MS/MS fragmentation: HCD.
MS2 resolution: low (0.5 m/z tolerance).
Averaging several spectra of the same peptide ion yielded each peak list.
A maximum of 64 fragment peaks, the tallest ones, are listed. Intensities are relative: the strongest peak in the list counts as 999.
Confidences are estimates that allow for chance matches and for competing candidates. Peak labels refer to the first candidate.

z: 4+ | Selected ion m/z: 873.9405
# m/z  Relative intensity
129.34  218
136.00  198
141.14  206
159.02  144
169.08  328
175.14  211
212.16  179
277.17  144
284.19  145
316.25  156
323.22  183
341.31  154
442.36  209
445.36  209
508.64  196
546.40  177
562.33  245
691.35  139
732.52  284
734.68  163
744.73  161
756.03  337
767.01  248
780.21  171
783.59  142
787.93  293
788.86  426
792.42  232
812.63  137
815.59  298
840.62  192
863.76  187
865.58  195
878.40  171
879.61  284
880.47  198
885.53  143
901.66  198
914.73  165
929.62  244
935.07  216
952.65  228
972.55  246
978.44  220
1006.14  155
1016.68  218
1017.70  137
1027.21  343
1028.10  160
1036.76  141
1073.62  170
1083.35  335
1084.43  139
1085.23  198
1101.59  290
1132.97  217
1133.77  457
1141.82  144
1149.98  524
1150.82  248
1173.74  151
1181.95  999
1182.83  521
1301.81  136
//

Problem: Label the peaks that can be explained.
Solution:
ion	m/z
y1	175.14
y7	732.52
y8	879.61
y9	1016.68
y14(2+)	780.21
y15(2+)	815.59
y21(3+)	756.03
y22(2+)	1181.95
y30(3+)	1083.35
b5	562.33
b6	691.35
b7	792.42
a3	316.25
y28(3+) or y19-H2O(2+)	1027.21
y8 13C	880.47
y9 13C	1017.70

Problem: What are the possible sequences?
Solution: MDPAFETPNKPPPTLLNAATWALHM[Oxidation]GVSSNLR
ID confidence: 0.98

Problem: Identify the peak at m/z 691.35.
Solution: The peak at m/z 691.35 belongs to b6, i.e. the first 6 residues (MDPAFE), charge 1+.

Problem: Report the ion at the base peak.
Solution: m/z 1181.95 is labelled y22(2+), which refers to the last 22 residues (PPPTLLNAATWALHMGVSSNLR), charge 2+.

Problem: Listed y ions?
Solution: y1, y7, y8, y9, y14, y15, y21, y22 and y30.